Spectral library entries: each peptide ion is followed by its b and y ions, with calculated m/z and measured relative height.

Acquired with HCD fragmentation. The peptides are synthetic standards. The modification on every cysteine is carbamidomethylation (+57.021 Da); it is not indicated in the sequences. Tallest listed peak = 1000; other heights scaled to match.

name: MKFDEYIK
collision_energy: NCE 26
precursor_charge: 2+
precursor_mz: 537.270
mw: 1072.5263
data:
  - [147.11, 166, "y1"]
  - [260.14, 165, "b2"]
  - [260.20, 60, "y2"]
  - [407.21, 59, "b3"]
  - [407.68, 10, "b6²⁺"]
  - [423.26, 55, "y3"]
  - [471.75, 228, "y7²⁺"]
  - [522.24, 40, "b4"]
  - [552.30, 111, "y4"]
  - [667.33, 121, "y5"]
  - [814.40, 1000, "y6"]
  - [927.43, 71, "b7"]
  - [942.49, 214, "y7"]

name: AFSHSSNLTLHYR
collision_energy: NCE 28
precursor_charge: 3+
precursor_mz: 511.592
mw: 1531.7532
data:
  - [175.12, 361, "y1"]
  - [219.11, 239, "b2"]
  - [238.12, 303, "y3²⁺"]
  - [294.67, 196, "y4²⁺"]
  - [306.14, 63, "b3"]
  - [338.18, 308, "y2"]
  - [345.19, 81, "y5²⁺"]
  - [366.16, 129, "b7²⁺"]
  - [422.70, 66, "b8²⁺"]
  - [443.20, 74, "b4"]
  - [473.22, 71, "b9²⁺"]
  - [475.24, 1000, "y3"]
  - [545.79, 448, "y9²⁺"]
  - [588.33, 798, "y4"]
  - [614.32, 263, "y10²⁺"]
  - [657.83, 729, "y11²⁺"]
  - [689.37, 803, "y5"]
  - [844.39, 198, "b8"]
  - [945.44, 91, "b9"]
  - [1003.53, 66, "y8"]
  - [1090.56, 167, "y9"]

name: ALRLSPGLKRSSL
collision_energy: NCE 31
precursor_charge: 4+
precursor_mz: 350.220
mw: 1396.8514
data:
  - [132.10, 179, "y1"]
  - [171.12, 69, "b3²⁺"]
  - [185.13, 36, "b2"]
  - [219.13, 31, "y2"]
  - [227.66, 7, "b4²⁺"]
  - [271.18, 84, "b5²⁺"]
  - [286.51, 74, "y8³⁺"]
  - [295.68, 93, "y5²⁺"]
  - [341.23, 348, "b3"]
  - [352.23, 94, "y6²⁺"]
  - [380.74, 266, "y7²⁺"]
  - [393.92, 8, "b11³⁺"]
  - [405.25, 702, "y11³⁺"]
  - [422.93, 9, "b12³⁺"]
  - [429.26, 1000, "y8²⁺"]
  - [442.95, 865, "y12³⁺"]
  - [454.31, 87, "b4"]
  - [462.27, 180, "y4"]
  - [472.78, 91, "y9²⁺"]
  - [529.32, 15, "y10²⁺"]
  - [541.35, 127, "b5"]
  - [590.36, 506, "y5"]
  - [590.37, 506, "b11²⁺"]
  - [607.37, 141, "y11²⁺"]
  - [695.42, 14, "b7"]
  - [703.45, 157, "y6"]
  - [760.47, 463, "y7"]
  - [857.52, 35, "y8"]

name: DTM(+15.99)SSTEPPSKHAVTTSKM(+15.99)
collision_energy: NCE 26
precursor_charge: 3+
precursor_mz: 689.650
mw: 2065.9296
data:
  - [166.05, 197, "y1"]
  - [217.08, 53, "b2"]
  - [364.12, 144, "b3"]
  - [381.18, 45, "y3"]
  - [451.15, 84, "b4"]
  - [538.18, 42, "b5"]
  - [583.28, 70, "y5"]
  - [601.81, 67, "y11²⁺"]
  - [650.34, 1000, "y12²⁺"]
  - [657.79, 66, "b12²⁺"]
  - [682.34, 115, "y6"]
  - [693.30, 202, "b13²⁺"]
  - [714.86, 121, "y13²⁺"]
  - [742.84, 91, "b14²⁺"]
  - [753.38, 84, "y7"]
  - [765.39, 380, "y14²⁺"]
  - [768.27, 59, "b7"]
  - [808.90, 397, "y15²⁺"]
  - [852.42, 752, "y16²⁺"]
  - [925.93, 140, "y17²⁺"]
  - [951.45, 186, "b18²⁺"]

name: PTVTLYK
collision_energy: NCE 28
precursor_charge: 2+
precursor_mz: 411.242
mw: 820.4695
data:
  - [147.11, 516, "y1"]
  - [199.11, 320, "b2"]
  - [298.18, 76, "b3"]
  - [310.18, 346, "y2"]
  - [399.22, 113, "b4"]
  - [423.26, 117, "y3"]
  - [512.31, 70, "b5"]
  - [524.31, 254, "y4"]
  - [623.38, 646, "y5"]
  - [675.37, 39, "b6"]
  - [724.42, 1000, "y6"]

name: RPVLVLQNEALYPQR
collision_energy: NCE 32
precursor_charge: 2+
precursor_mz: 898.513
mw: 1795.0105
data:
  - [175.12, 1000, "y1"]
  - [254.16, 66, "b2"]
  - [303.18, 53, "y2"]
  - [353.23, 51, "b3"]
  - [400.23, 609, "y3"]
  - [403.77, 41, "b7²⁺"]
  - [460.79, 61, "b8²⁺"]
  - [466.31, 63, "b4"]
  - [525.31, 355, "b9²⁺"]
  - [560.83, 236, "b10²⁺"]
  - [563.29, 241, "y4"]
  - [565.38, 137, "b5"]
  - [617.37, 68, "b11²⁺"]
  - [676.38, 105, "y5"]
  - [678.47, 99, "b6"]
  - [747.41, 694, "y6"]
  - [747.43, 694, "b13²⁺"]
  - [806.52, 187, "b7"]
  - [820.46, 59, "y14²⁺"]
  - [920.57, 118, "b8"]
  - [990.50, 162, "y8"]
  - [1049.61, 499, "b9"]
  - [1118.56, 253, "y9"]
  - [1120.65, 318, "b10"]
  - [1231.64, 367, "y10"]
  - [1233.73, 465, "b11"]
  - [1330.71, 250, "y11"]
  - [1396.79, 847, "b12"]
  - [1443.80, 169, "y12"]
  - [1542.86, 93, "y13"]
  - [1621.91, 229, "b14"]
  - [1639.92, 818, "y14"]

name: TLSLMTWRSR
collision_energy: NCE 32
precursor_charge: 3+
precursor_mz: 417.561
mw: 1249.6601
data:
  - [175.12, 160, "y1"]
  - [215.14, 66, "b2"]
  - [262.15, 35, "y2"]
  - [302.67, 13, "y4²⁺"]
  - [353.19, 24, "y5²⁺"]
  - [418.71, 106, "y6²⁺"]
  - [475.26, 122, "y7²⁺"]
  - [518.77, 1000, "y8²⁺"]
  - [546.30, 9, "b5"]
  - [575.31, 97, "y9²⁺"]
  - [604.33, 21, "y4"]
  - [705.38, 28, "y5"]
  - [836.42, 31, "y6"]